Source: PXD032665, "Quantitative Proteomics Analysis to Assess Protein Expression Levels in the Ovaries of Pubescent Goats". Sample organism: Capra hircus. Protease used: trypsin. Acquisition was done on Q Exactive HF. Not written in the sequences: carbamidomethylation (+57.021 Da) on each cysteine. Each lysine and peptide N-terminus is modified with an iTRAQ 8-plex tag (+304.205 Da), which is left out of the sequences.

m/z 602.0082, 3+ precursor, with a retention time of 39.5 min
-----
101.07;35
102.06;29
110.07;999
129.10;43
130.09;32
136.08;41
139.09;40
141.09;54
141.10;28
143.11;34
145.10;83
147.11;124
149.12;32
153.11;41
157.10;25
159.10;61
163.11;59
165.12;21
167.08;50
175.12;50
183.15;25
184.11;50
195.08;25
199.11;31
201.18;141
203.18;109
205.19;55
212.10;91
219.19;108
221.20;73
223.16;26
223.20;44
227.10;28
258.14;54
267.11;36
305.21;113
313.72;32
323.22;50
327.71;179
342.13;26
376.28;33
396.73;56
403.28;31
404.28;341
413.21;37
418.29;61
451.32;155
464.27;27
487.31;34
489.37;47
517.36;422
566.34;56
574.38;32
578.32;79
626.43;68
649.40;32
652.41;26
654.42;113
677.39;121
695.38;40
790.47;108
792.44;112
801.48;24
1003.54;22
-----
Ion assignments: {"y1+": 451.32, "y2+": 566.34, "y3+": 695.38, "y4+": 792.44, "y4++": 396.73, "y6+": 1003.54, "b1+": 404.28, "b2+": 517.36, "b3+": 654.42, "b3++": 327.71, "b4+": 801.48, "a1+": 376.28, "a2+": 489.37, "a3+": 626.43, "int PN-CO": 184.11, "int PE-CO": 199.11, "int PN": 212.10, "int PE": 227.10, "int PED": 342.13, "immonium E": 102.06, "immonium H": 110.07}
Candidate: VLHFPNPEDK
How sure: confident, 99%
Modifications: only the fixed ones
Molecular formula: C69[13C]14H130N20[15N]2O22
Monoisotopic mass: 1803.0140 Da
Precursor error: -6.2 ppm
Explained intensity: 56%
Bonds covered: 8 of 9
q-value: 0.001
Precursor neutral mass: 1803.003 Da